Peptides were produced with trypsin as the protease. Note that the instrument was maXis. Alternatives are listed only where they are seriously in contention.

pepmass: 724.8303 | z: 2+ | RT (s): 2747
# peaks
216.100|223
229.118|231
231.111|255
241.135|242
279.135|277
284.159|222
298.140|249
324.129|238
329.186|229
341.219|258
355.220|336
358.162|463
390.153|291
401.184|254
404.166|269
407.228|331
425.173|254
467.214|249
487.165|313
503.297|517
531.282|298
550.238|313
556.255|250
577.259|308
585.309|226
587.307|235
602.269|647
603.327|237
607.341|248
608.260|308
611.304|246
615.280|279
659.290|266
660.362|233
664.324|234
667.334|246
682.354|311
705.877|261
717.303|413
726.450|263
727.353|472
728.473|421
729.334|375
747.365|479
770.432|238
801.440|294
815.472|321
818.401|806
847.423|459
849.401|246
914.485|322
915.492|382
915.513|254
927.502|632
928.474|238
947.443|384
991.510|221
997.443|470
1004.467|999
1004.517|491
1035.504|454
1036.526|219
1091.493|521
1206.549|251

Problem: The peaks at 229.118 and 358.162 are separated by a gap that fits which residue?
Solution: That is a gap of 129.044, so it matches glutamate (E) (residue mass 129.043).

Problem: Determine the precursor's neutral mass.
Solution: Mass (neutral) 1447.646 Da, computed as (m/z − 1.00728) × 2.

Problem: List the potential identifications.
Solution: DLESGEADEWGIK (almost certain, 99%)

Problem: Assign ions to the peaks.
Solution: 1004.467: y9+, 818.401: y7+, 1091.493: y10+, 503.297: y4+, 747.365: y6+, 358.162: b3+, 947.443: y8+, 229.118: b2+